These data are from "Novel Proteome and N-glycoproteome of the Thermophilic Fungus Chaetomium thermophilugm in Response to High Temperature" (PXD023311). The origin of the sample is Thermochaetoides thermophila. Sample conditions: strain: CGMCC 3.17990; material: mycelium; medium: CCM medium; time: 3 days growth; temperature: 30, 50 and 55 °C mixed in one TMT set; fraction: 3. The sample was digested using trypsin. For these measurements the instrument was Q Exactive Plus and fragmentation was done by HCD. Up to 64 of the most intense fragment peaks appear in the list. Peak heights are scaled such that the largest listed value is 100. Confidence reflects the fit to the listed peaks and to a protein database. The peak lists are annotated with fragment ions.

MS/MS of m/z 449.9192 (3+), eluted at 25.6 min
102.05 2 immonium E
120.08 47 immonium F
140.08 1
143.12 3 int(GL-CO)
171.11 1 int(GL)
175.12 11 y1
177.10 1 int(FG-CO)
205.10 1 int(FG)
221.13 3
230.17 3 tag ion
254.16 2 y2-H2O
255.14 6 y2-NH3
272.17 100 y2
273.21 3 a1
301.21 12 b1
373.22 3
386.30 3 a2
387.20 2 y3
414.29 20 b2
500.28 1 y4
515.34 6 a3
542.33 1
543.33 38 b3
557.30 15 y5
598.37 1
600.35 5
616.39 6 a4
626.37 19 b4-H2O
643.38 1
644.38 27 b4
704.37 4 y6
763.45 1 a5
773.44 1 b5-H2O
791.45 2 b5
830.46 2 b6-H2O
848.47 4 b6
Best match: (tmt)-ALETFGLDPR 99%
Share of listed intensity explained: 96%
Bonds covered: 9 of 9
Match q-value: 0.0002
From protein: Serine hydroxymethyltransferase (CTHT_0047070, G0S9T2)
Species: Chaetomium thermophilum
Measured neutral mass: 1346.736 Da
Residues the ladder does not order: none